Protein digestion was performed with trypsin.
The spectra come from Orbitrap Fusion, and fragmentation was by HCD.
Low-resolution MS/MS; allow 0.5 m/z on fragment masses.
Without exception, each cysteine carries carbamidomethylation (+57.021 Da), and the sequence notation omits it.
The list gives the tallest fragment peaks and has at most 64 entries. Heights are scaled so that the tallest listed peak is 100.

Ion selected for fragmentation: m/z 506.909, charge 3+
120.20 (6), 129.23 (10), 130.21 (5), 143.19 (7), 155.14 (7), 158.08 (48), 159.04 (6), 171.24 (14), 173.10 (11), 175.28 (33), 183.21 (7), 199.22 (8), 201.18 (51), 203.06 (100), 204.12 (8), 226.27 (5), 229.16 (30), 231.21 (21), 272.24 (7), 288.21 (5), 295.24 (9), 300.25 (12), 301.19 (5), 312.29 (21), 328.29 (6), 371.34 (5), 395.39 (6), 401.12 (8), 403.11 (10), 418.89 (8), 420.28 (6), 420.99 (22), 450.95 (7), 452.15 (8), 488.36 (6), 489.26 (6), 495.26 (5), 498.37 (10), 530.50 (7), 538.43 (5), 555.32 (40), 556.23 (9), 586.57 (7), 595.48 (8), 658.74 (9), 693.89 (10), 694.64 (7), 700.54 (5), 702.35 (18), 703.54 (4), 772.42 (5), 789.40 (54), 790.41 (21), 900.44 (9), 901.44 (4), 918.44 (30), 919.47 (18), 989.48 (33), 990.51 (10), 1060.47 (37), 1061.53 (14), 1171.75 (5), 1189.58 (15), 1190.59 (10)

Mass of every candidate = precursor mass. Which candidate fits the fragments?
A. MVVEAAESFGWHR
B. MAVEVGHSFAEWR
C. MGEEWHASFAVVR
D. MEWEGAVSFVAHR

It's A: MVVEAAESFGWHR.

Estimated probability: 99%
Assignments:
imm(F) 120.20
y1-NH3 158.08
y1 175.28
a2 203.06
b2 231.21
y2-NH3 295.24
y2 312.29
y6 2+ 395.39
y8 2+ 495.26
y3 498.37
y4 555.32
y4 13C 556.23
y5 702.35
y5 13C 703.54
y6-NH3 772.42
y6 789.40
y6 13C 790.41
y7-H2O 900.44
y7 918.44
y7 13C 919.47
y8 989.48
y8 13C 990.51
y9 1060.47
y9 13C 1061.53
y10 1189.58
y10 13C 1190.59